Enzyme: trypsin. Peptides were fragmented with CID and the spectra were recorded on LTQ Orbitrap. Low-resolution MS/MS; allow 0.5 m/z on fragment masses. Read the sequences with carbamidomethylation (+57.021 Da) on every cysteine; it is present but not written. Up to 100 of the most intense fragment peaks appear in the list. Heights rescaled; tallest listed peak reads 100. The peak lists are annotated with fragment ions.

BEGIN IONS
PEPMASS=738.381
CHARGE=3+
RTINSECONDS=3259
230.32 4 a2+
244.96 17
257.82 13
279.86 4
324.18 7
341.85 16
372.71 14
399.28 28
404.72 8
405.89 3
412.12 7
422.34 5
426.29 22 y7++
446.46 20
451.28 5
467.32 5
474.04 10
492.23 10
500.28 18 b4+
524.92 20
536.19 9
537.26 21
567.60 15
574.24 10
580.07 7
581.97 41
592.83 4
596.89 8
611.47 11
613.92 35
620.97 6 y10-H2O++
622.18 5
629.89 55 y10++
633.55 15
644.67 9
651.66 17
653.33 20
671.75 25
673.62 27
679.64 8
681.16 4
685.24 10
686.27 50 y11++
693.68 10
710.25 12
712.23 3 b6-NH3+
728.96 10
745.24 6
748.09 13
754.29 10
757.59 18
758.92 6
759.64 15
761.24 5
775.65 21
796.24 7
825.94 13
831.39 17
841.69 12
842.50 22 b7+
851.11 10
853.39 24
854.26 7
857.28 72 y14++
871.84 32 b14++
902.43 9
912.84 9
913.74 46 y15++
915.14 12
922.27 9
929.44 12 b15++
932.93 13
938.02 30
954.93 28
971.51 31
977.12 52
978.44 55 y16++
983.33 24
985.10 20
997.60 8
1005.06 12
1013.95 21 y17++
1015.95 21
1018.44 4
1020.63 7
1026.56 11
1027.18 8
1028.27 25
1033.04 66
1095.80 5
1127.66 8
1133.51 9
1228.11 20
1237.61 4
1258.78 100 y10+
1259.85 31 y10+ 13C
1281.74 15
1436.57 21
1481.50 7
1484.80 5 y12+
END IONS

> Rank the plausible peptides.
WAEIDNLIPFYEHLDIPK
ID confidence: 99%

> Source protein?
Putative oxidoreductase (C8U37_105106, A0A2T5IN10), residues 295 to 312.

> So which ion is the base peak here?
m/z 1258.78 is assigned as y10+, that is, the last 10 residues (PFYEHLDIPK), charge 1+.